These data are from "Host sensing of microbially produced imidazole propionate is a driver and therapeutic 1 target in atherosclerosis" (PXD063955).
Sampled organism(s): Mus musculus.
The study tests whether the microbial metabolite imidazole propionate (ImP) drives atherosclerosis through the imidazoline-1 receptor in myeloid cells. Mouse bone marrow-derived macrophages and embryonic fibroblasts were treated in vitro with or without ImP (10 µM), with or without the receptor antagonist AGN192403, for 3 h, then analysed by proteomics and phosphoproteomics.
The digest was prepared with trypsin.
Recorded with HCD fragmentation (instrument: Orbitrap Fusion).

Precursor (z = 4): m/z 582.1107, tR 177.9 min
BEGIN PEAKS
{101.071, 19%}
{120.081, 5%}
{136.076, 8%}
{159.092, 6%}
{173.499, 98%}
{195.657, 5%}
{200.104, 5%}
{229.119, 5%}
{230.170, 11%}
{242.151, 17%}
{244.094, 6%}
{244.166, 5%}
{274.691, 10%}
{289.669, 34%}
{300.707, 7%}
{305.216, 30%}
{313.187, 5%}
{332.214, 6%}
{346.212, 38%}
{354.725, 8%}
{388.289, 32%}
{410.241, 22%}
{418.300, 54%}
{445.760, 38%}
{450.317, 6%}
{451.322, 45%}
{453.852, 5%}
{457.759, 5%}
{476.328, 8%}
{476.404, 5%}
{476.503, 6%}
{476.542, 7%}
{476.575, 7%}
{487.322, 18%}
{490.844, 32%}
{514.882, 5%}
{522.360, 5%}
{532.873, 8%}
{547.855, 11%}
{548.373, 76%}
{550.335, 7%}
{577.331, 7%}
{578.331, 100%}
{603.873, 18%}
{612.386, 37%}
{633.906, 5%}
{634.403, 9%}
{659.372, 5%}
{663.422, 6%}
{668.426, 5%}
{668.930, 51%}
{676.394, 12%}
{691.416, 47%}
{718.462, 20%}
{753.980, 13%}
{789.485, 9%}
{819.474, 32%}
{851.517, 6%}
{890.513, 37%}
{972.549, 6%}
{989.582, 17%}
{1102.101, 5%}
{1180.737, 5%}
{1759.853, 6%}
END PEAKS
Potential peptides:
  (tmtpro)-IC(cam)IQAVLQDK(tmtpro)PK(tmtpro) 99%
Mods: a TMTpro tag on the N-terminus, carbamidomethylation on C2, a TMTpro tag on K10 and a TMTpro tag on K12
Formula: C86[13C]21H184N20[15N]6O27S
Precursor mass error: +2.8 ppm
Intensity explained: 60%
Source protein: Transmembrane protein 214 (Tmem214, Q8BM55)
Taxon: Mus musculus
Assigned peaks: 451.322 -> y1 +K(tmtpro) | 548.373 -> y2 +P | 274.691 -> y2++ | 490.844 -> y3++ +K(tmtpro) | 612.386 -> y5++ +QD | 668.930 -> y6++ +L | 718.462 -> y7++ +V | 753.980 -> y8++ +A | 418.300 -> b1 +(tmtpro)-I | 578.331 -> b2 +C(cam) | 691.416 -> b3 +I | 819.474 -> b4 +Q | 890.513 -> b5 +A | 989.582 -> b6 +V | 603.873 -> y5-NH3++ | 972.549 -> b6-NH3 | 550.335 -> a2 | 663.422 -> a3 | 200.104 -> int QA | 242.151 -> int IQ | 244.094 -> int QD | 313.187 -> int IQA | 676.394 -> int QDK(tmtpro) | 789.485 -> int LQDK(tmtpro) | 101.071 -> Imm-Q | 305.216 -> tag ion